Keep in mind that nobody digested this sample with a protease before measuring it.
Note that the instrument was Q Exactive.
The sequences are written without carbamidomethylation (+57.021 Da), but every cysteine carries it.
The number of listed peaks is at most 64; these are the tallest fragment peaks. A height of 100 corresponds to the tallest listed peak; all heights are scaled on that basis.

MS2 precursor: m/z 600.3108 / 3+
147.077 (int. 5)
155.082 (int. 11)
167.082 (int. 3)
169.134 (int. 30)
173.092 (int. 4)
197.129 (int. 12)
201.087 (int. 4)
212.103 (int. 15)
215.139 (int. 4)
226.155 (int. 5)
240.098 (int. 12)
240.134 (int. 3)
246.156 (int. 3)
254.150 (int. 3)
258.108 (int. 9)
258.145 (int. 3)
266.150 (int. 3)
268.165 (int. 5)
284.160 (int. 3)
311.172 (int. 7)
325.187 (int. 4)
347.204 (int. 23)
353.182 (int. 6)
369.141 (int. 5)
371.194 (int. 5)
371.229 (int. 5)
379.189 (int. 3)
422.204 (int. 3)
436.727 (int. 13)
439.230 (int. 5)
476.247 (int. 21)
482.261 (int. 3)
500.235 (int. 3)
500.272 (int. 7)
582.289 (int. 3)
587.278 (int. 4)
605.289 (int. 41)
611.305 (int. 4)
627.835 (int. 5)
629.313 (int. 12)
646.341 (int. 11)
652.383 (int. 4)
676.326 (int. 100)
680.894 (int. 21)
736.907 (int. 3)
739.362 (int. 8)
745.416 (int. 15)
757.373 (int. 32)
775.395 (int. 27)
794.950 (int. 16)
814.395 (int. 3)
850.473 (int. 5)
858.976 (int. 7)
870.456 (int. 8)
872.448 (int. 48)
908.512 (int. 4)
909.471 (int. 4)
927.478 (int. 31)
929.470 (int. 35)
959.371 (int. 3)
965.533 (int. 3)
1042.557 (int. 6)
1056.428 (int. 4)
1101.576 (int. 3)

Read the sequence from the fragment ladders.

Since the precursor at m/z 600.3108 has charge 3+, its neutral mass is 1797.911 Da.

The y-ion series, read from the C-terminus, with a start of 19.018 (water plus a proton):
y2 246.156: +227.138 = perhaps A + R, or L/I + N, or Q + V (order unknown)
y3 347.204: +101.048 = T
y4 476.247: +129.043 = E
y5 605.289: +129.042 = E
y6 676.326: +71.037 = A
y7 775.395: +99.069 = V
y8 872.448: +97.053 = P
y9 929.470: +57.022 = G
y10 1042.557: +113.087 = L/I
Final y -> MH+: 756.36 = an unassigned stretch

Reading the b ions from the N-terminus, with a proton (1.007) as the start:
b2 258.145: +257.138 = perhaps E + K, or R + T (order unknown)
b3 371.229: +113.084 = L/I
b4 500.272: +129.043 = E
b5 629.313: +129.041 = E
b6 757.373: +128.060 = Q
b7 870.456: +113.083 = L/I
b8 927.478: +57.022 = G

That gives <gap 257.138>LEEQLGPVAEET<gap 227.138>; these steps do not settle the rest. L = Leu or Ile.

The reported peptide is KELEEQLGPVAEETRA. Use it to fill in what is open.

257.138 = KE (calculated 257.138)
227.138 = RA (calculated 227.138)
The peptide's calculated mass is 1797.911 Da.

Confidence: confident, 99%
Marked peaks:
int GP: 155.08
int PV-CO: 169.13
int AE-CO: 173.09
int PV: 197.13
int AE: 201.09
int EQ-H2O: 240.10
b2-H2O: 240.13
y2: 246.16
int GPV: 254.15
int EQ: 258.11
b2: 258.15
int LGP: 268.17
int GPVA: 325.19
y3: 347.20
int EQL-H2O: 353.18
int EQL: 371.19
b3: 371.23
b6^2+: 379.19
y8^2+: 436.73
y4: 476.25
b4-H2O: 482.26
int LEEQ: 500.24
b4: 500.27
y5-H2O: 587.28
y5: 605.29
b5-H2O: 611.31
b5: 629.31
y6: 676.33
b6-H2O: 739.36
b6: 757.37
y7: 775.40
b7: 870.46
y8: 872.45
b8-H2O: 909.47
b8: 927.48
y9: 929.47
y10: 1042.56